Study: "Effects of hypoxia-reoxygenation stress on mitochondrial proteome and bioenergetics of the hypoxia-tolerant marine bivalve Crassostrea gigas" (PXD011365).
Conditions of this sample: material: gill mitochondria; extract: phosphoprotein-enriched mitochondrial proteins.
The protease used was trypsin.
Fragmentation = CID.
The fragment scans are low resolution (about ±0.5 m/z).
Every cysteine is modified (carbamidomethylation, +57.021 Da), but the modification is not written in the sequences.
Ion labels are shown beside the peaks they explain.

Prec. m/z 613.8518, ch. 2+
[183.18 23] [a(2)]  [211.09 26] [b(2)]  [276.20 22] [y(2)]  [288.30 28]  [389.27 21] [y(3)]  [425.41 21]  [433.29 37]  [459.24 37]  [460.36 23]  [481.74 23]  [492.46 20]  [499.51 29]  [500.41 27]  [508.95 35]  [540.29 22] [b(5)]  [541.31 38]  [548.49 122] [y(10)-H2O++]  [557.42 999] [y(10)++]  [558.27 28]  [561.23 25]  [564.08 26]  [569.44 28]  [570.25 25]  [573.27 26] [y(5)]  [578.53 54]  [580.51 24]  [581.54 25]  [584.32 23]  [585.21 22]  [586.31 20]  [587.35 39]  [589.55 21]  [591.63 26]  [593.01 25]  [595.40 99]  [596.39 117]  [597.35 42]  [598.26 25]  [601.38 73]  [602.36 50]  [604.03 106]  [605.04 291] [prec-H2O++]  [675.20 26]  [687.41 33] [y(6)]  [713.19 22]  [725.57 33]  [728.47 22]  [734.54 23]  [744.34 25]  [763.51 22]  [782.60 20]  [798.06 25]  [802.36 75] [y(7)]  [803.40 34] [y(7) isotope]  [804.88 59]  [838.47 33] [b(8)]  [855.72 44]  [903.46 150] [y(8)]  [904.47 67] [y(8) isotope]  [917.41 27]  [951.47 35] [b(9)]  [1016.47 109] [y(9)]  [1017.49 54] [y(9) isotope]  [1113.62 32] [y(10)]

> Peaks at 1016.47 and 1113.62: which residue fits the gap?
Gap of 97.15 observed, consistent with residue mass 97.05 for proline (P).

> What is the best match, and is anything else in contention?
IPLTDNALIEK [99%]

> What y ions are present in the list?
y2, y3, y5, y6, y7, y8, y9 and y10.